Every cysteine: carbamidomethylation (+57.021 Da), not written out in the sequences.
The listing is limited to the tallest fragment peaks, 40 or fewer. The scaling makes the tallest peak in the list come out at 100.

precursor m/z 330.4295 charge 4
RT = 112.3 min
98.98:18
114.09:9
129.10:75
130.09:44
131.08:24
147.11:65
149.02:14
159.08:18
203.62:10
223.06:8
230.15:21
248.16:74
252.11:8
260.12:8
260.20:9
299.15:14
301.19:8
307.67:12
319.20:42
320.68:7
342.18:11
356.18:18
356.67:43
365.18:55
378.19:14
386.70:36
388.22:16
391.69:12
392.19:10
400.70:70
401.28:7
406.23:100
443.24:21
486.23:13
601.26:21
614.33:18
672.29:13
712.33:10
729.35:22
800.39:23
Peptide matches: {"KDRVDDALSATK": "near certain"}
Organism: Helicobacter pylori; Order not fixed by the main ion series: K1-D5
Fragment annotation:
147.11 y1
248.16 y2
319.20 y3
406.23 y4
203.62 y4 2+
614.33 b5
307.67 b5 2+
729.35 b6
365.18 b6 2+
800.39 b7
400.70 b7 2+
129.10 y1-H2O
130.09 y1-NH3
230.15 y2-H2O
301.19 y3-H2O
388.22 y4-H2O
299.15 b5-NH3 2+
712.33 b6-NH3
356.18 b6-H2O 2+
356.67 b6-NH3 2+
391.69 b7-H2O 2+
392.19 b7-NH3 2+
131.08 internal SA-CO
159.08 internal SA
260.12 internal SAT
486.23 internal DRVD

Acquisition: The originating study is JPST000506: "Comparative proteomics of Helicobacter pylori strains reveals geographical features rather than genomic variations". Recorded for this sample: organism: Helicobacter pylori. enzyme=trypsin.